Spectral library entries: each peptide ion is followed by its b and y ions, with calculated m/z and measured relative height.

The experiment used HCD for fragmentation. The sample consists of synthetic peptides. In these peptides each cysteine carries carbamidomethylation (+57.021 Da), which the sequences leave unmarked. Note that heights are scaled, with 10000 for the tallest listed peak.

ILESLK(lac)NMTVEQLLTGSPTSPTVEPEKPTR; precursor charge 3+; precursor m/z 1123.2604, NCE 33
1438.754:10000 "y13+",
1153.621:7886 "y10+",
727.410:6899 "y6+",
227.175:5605 "b2+",
1582.807:4214 "y15+",
856.452:4019 "y7+",
373.219:3916 "y3+",
1683.855:3608 "y16+",
719.880:2993 "y13++",
1240.653:2957 "y11+",
1525.786:1890 "y14+",
501.314:1862 "y4+",
1796.939:1820 "y17+",
1019.544:1624 "y19++",
175.119:1621 "y1+",
356.218:1526 "b3+",
955.515:1354 "y18++",
955.521:1354 "y8+",
443.250:1283 "b4+",
1306.665:1197 "y24++",
763.396:1163 "y14++",
756.450:1144 "b6+",
577.314:1135 "y10++",
1571.835:1089 "b13+",
556.334:984 "b5+",
665.850:881 "b11++",
1463.266:793 "y26++"

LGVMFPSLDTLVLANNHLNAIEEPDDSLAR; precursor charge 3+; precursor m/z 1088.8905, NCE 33
175.119:10000 "y1+",
270.181:6934 "b3+",
773.379:5889 "y7+",
1031.464:4192 "y9+",
1210.606:4031 "y22++",
446.272:4016 "y4+",
1329.628:3679 "y12+",
1215.585:3662 "y11+",
1878.894:3645 "y17+",
902.421:3469 "y8+",
939.951:2881 "y17++"

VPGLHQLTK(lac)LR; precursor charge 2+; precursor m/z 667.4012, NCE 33
617.867:10000 "y10++",
830.509:3931 "y6+",
967.568:3555 "y7+",
484.288:2793 "y7++",
1137.674:2375 "y9+",
702.451:2341 "y5+",
175.119:1761 "y1+",
589.367:1249 "y4+",
569.341:1101 "y9++",
254.150:757 "b3+",
540.830:629 "y8++",
1234.727:562 "y10+",
504.293:489 "b5+",
488.319:473 "y3+",
197.128:401 "b2+",
1080.652:381 "y8+",
367.234:359 "b4+",
632.352:316 "b6+",
288.203:307 "y2+",
1159.683:151 "b10+",
1046.599:102 "b9+",
745.436:99 "b7+"

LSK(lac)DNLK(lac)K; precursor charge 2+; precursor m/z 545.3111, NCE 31
147.113:10000 "y1+",
976.531:7271 "y7+",
689.383:5728 "y5+",
889.499:4014 "y6+",
201.123:3916 "b2+",
743.393:3386 "b6+",
445.253:2605 "y6++",
347.229:2471 "y2+",
488.769:2213 "y7++",
574.356:1736 "y4+",
460.313:999 "y3+",
630.309:777 "b5+",
401.239:684 "b3+",
472.258:670 "b7++",
516.266:583 "b4+",
345.195:169 "y5++"